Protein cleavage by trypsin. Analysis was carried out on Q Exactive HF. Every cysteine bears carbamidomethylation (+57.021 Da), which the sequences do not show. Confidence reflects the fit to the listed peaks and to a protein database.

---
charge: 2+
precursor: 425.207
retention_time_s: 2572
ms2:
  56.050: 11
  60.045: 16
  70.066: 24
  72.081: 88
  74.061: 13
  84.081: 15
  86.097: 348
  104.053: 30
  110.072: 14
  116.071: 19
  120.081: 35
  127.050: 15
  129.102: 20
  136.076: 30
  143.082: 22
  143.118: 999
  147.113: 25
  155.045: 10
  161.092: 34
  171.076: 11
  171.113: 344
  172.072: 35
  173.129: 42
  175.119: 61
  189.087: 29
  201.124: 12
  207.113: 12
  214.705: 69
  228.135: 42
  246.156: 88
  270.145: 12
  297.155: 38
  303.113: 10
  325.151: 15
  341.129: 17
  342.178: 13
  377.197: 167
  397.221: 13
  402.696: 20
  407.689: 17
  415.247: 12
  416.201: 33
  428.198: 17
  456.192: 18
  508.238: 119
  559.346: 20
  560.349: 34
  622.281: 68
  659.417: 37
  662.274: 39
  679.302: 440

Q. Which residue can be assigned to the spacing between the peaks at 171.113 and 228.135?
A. The spacing comes out at 57.022. That corresponds to glycine (G), residue mass 57.021.

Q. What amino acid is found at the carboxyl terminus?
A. Arginine, i.e. R.

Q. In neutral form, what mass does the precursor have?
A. Mass (neutral) 848.399 Da, computed as (m/z − 1.00728) × 2.

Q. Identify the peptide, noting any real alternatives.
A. GLGNMMAR
Certainty: 0.99

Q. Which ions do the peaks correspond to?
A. 143.118 = a2, 679.302 = y6, 86.097 = imm. L/I, 171.113 = b2, 377.197 = y3, 508.238 = y4, 246.156 = y2, 622.281 = y5, 175.119 = y1, 228.135 = b3, 662.274 = y6-NH3, 172.072 = int. GN, 416.201 = precursor-H2O^2+, 104.053 = imm. M, 456.192 = b5-NH3, 325.151 = b4-NH3, 342.178 = b4, 303.113 = int. GNM